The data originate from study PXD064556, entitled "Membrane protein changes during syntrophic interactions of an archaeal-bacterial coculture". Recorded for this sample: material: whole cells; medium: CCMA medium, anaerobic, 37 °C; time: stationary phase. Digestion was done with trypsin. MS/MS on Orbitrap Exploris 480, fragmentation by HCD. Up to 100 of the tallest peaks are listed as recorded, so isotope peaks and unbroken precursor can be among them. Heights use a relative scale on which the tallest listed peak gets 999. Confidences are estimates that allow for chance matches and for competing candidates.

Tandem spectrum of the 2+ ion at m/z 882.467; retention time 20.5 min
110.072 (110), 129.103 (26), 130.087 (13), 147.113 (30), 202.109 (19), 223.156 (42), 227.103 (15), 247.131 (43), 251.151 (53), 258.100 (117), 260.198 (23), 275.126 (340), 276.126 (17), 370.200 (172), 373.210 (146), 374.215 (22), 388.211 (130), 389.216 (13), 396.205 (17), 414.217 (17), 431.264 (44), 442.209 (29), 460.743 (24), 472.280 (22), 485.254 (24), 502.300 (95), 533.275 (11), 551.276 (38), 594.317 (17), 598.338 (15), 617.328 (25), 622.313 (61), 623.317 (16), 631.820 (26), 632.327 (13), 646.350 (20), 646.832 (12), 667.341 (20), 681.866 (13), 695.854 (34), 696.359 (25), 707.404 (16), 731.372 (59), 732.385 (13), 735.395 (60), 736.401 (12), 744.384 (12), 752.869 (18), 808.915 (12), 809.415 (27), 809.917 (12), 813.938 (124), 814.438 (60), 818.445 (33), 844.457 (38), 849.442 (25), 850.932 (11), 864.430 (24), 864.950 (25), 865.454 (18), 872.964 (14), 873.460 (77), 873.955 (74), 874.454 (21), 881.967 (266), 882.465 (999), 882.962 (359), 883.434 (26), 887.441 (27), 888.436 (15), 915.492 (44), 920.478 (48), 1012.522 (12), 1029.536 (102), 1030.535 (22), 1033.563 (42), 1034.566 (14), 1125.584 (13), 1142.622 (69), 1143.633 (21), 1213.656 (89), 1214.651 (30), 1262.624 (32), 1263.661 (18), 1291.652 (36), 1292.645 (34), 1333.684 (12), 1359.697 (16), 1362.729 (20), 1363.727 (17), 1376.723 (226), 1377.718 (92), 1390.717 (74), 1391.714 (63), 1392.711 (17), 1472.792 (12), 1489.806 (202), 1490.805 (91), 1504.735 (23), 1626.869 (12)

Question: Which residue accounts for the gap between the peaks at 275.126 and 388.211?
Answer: Delta = 113.085; match: leucine or isoleucine (L/I) (residue mass 113.084).

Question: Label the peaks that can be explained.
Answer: y1 +K (147.113); y2 +I (260.198); y4 +GN (431.264); y5 +A (502.300); y6 +D (617.328); y7 +N (731.372); y8 +I (844.457); y9 +A (915.492); y10 +N (1029.536); y11 +I (1142.622); y12 +A (1213.656); y13 +Y (1376.723); y14 +I (1489.806); y15 +H (1626.869); y15^2 (813.938); b2 +HH (275.126); b3 +I (388.211); b4 +Y (551.276); b5 +A (622.313); b6 +I (735.395); b7 +N (849.442); b8 +A (920.478); b8^2 (460.743); b9 +I (1033.563); b11 +ND (1262.624); b11^2 (631.820); b12 +A (1333.684); b12^2 (667.341); b13^2 +G (695.854); b14 +N (1504.735); b14^2 (752.869); b15^2 +I (809.415); y1-H2O (129.103); y1-NH3 (130.087); y8-NH3^2 (414.217); y13-NH3 (1359.697); y14-NH3 (1472.792); b3-H2O (370.200); a2 (247.131); a5 (594.317); a6 (707.404); p-H2O^2 (873.460); p^2 (882.465); internal HI-CO (223.156); internal HI (251.151); internal HIYA (485.254); immonium H (110.072); b3 iso1 (389.216); b5 iso1 (623.317); b11^2 iso1 (632.327); b13^2 iso1 (696.359); b6 iso1 (736.401); b15^2 iso1 (809.917); y15^2 iso1 (814.438); p-H2O^2 iso1 (873.955); p-H2O^2 iso2 (874.454); p^2 iso1 (882.962); y10 iso1 (1030.535); b9 iso1 (1034.566); y11 iso1 (1143.633); y12 iso1 (1214.651); y13 iso1 (1377.718); y14 iso1 (1490.805)

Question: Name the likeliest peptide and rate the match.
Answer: HHIYAINAINDAGNIK
Est. probability: 0.99

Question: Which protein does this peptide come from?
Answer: Ornithine cyclodeaminase (MMP1218, Q6LXX7, Methanococcus maripaludis), residues 273 to 288.

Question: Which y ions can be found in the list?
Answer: y1, y2, y4, y5, y6, y7, y8, y9, y10, y11, y12, y13, y14 and y15.

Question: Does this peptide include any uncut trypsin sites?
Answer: Missed cleavages: none.